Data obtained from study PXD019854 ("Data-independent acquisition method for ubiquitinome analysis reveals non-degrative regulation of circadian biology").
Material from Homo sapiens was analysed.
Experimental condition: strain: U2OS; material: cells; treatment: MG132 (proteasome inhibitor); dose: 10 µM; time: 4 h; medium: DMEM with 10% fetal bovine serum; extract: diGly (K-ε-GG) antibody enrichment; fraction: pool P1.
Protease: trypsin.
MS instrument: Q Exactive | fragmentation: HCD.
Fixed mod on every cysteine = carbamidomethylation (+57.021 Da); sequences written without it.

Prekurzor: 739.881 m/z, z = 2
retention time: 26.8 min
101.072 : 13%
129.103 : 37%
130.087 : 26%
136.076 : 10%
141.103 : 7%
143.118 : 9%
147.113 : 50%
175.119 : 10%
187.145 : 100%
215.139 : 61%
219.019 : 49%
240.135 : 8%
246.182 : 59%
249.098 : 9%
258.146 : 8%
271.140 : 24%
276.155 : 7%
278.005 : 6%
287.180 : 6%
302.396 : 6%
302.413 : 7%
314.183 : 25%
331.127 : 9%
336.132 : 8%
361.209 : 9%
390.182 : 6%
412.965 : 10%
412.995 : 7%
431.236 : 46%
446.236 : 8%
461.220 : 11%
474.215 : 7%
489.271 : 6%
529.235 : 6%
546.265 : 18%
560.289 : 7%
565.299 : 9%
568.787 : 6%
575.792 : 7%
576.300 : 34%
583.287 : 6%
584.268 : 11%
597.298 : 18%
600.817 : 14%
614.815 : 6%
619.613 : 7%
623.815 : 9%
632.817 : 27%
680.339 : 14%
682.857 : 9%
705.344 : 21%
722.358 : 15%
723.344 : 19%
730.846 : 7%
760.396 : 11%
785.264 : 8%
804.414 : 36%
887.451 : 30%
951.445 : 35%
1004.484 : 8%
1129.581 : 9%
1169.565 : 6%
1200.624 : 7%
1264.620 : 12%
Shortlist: {"TLAK[GG]M[Oxidation]VESQDVK": "secure"}
Modified residues: a diglycine remnant of ubiquitin on K4 and oxidation on M5
Monoisotopic mass: 1477.7446 Da
Bond coverage: 10 of 11
Protein: Bone morphogenetic protein receptor type-1A (BMPR1A, P36894)
Organism: Homo sapiens
Precursor neutral mass: 1477.747 Da
Annotation: 101.07 imm Q; 129.10 y(1)-H2O; 130.09 y(1)-NH3; 147.11 y(1); 187.15 a(2); 215.14 b(2); 246.18 y(2); 314.18 internal AK[GG]; 331.13 internal SQD; 361.21 y(3); 390.18 internal K[GG]M[Oxidation]; 461.22 internal AK[GG]M[Oxidation]; 489.27 y(4); 560.29 internal AK[GG]M[Oxidation]V; 565.30 y(9)-CH4SO^2+; 576.30 y(5); 597.30 y(9)^2+; 600.82 y(10)-CH4SO^2+; 623.82 y(10)-H2O^2+; 632.82 y(10)^2+; 705.34 y(6); 804.41 y(7); 887.45 y(8)-CH4SO; 951.45 y(8); 1129.58 y(9)-CH4SO; 1200.62 y(10)-CH4SO; 1264.62 y(10)